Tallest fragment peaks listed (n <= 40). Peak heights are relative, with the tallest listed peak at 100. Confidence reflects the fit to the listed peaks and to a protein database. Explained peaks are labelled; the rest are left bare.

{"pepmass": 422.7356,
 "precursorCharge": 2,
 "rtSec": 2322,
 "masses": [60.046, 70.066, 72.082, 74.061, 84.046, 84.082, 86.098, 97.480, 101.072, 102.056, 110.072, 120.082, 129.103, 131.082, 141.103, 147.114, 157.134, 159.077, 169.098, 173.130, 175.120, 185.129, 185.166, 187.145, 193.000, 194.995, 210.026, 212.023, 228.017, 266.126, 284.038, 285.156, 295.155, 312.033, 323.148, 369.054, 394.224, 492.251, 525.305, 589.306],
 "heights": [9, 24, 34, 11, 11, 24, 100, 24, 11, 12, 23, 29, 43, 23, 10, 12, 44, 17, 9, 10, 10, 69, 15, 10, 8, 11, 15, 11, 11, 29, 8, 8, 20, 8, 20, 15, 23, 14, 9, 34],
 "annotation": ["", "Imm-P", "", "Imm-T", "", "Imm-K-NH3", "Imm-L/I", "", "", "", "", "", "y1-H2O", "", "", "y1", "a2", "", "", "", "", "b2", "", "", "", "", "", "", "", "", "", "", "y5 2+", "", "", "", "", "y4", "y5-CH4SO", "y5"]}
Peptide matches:
1. ALAPPTM[Oxidation]K | high, 98%
Molecular formula: C37H65N9O11S
Calculated monoisotopic mass: 843.4524 Da
Precursor error: +5.0 ppm
Explained intensity: 49%
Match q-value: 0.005
Neutral mass: 843.457 Da
Termini: one end was not made by the enzyme
Order taken from the database: A1-L2, P5-M7

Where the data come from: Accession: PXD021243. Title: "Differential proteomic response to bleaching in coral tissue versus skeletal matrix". Enzyme: trypsin. How were the spectra acquired? On Q Exactive, using HCD.